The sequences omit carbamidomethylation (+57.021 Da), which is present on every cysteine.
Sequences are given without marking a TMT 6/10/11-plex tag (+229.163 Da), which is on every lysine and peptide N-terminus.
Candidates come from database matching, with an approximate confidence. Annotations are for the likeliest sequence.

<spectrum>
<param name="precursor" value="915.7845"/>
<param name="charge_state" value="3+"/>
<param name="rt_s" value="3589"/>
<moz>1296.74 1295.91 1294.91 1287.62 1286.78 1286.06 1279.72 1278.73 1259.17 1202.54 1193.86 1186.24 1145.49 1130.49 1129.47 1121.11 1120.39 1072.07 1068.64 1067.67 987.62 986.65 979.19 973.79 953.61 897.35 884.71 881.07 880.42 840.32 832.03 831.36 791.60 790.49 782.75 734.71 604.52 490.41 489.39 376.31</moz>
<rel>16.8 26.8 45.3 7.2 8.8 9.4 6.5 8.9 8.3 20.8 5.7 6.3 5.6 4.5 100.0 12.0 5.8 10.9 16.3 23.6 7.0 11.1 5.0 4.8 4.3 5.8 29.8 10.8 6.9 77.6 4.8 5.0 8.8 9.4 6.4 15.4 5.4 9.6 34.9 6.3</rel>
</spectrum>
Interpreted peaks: 376.31 is y1+; 489.39 is y2+; 490.41 is y2+ 13C; 604.52 is y3+; 734.71 is y10++; 782.75 is b11++; 790.49 is y5+; 840.32 is b12++; 880.42 is y12++; 953.61 is y6+; 973.79 is y14++; 986.65 is b7+; 987.62 is b7+ 13C; 1067.67 is y7+; 1068.64 is y7+ 13C; 1129.47 is b17++; 1202.54 is y18++; 1278.73 is b9+; 1279.72 is b9+ 13C
Proposed sequence: LNTNQGEYEREDNYGEDIK
P(correct): 99%
Precursor error: +0.8 ppm
Share of listed intensity explained: 61%
Cleavages seen: 11 of 18
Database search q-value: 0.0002
From protein: Tetratricopeptide repeat protein 14 (TTC14, Q96N46)
Residues: 705-723
Protein's organism: Homo sapiens
Neutral mass: 2744.332 Da

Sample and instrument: The sample was prepared from Homo sapiens. Sample details: run type: fraction series; strain: Jurkat; material: cells; health: T-cell acute lymphoblastic leukemia cell line; time: 4 hours; tmt channels: vehicle (DMSO) x3, ALV1 1 µM, ALV2 1 µM; fraction: 16. Proteolysis: trypsin. How were the spectra acquired? On Orbitrap Fusion Lumos, using CID. MS2 resolution: low (0.5 m/z tolerance).